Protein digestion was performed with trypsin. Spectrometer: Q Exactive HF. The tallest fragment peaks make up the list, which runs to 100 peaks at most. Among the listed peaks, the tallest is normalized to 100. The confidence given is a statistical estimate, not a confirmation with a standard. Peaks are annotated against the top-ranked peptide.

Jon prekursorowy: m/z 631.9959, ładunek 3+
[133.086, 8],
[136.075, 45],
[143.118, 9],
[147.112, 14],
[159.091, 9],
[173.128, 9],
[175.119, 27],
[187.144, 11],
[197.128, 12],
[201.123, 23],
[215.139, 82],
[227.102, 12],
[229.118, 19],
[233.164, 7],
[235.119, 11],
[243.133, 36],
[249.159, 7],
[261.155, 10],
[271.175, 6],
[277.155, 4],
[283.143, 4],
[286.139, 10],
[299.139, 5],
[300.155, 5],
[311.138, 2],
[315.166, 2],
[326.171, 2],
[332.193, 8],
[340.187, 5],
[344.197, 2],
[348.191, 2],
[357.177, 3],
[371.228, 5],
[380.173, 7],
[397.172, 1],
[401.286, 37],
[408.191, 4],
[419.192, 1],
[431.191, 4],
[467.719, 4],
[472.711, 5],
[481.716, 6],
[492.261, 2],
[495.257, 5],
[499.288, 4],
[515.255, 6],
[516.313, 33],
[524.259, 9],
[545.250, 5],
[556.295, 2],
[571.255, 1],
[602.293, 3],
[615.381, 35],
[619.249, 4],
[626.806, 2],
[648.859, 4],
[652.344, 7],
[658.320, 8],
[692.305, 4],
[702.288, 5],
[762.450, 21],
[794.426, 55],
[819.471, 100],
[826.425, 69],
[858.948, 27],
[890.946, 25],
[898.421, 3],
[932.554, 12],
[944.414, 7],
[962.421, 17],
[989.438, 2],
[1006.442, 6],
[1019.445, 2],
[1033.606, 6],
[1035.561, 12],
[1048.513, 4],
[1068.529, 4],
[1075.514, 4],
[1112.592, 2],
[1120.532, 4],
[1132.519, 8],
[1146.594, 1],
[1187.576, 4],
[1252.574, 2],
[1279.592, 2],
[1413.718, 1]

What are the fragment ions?
m/z 175.119: y1
m/z 201.123: internal DL-CO
m/z 215.139: a2
m/z 229.118: internal DL
m/z 243.133: b2
m/z 271.175: y2-NH3
m/z 300.155: b3
m/z 401.286: y3
m/z 419.192: internal M[Oxidation]TLG
m/z 431.191: b7(2+)
m/z 472.711: b8-H2O(2+)
m/z 481.716: b8(2+)
m/z 499.288: y4-NH3
m/z 516.313: y4
m/z 615.381: y5
m/z 762.450: y6
m/z 794.426: y14-CH4SO(2+)
m/z 819.471: y7
m/z 826.425: y14(2+)
m/z 858.948: y15-CH4SO(2+)
m/z 890.946: y15(2+)
m/z 898.421: b8-CH4SO
m/z 932.554: y8
m/z 944.414: b8-H2O
m/z 962.421: b8
m/z 1033.606: y9
m/z 1068.529: b10-CH4SO
m/z 1075.514: b9
m/z 1132.519: b10
m/z 1279.592: b11

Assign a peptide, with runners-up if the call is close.
1) LEGEREM[Oxidation]TLGFVDLLR (confidence 0.99)